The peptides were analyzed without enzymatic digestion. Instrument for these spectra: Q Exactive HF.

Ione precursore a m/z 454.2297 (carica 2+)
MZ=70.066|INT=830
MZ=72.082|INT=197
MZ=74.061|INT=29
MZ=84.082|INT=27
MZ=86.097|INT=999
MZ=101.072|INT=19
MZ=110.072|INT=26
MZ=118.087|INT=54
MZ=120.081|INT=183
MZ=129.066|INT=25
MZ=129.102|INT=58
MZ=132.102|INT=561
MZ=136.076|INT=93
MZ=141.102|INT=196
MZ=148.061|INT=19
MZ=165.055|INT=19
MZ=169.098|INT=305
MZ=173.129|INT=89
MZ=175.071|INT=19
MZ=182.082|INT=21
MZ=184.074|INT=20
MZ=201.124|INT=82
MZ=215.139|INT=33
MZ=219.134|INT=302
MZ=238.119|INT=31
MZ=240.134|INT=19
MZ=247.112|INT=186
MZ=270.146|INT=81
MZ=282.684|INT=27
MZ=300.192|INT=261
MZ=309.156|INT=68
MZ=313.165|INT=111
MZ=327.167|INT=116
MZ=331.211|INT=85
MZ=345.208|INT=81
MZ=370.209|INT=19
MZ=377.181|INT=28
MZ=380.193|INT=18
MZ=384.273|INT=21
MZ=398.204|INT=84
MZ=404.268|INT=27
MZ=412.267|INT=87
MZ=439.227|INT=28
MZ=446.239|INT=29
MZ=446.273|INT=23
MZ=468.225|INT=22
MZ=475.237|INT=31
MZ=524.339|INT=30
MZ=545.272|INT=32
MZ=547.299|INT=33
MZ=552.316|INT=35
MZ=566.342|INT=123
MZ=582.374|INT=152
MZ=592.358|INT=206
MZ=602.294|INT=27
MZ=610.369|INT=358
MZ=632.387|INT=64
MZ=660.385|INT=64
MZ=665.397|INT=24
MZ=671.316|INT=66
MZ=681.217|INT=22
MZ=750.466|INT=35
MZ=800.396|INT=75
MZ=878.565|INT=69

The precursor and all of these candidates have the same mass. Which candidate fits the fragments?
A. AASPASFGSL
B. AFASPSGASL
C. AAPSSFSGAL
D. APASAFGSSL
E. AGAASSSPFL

D fits best. A count of matched b and y ions gives 4 for A, 3 for B, 3 for C, 8 for D and 2 for E.

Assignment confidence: almost certain
Fragment ions:
70.066: imm P
86.097: imm L/I
120.081: imm F
132.102: y1
141.102: a2
169.098: b2
175.071: internal SS
201.124: y2-H2O
219.134: y2
240.134: b3
309.156: b4-H2O
327.167: b4
370.209: a5
377.181: internal ASAF
380.193: b5-H2O
398.204: b5
545.272: b6
602.294: b7
671.316: b8-H2O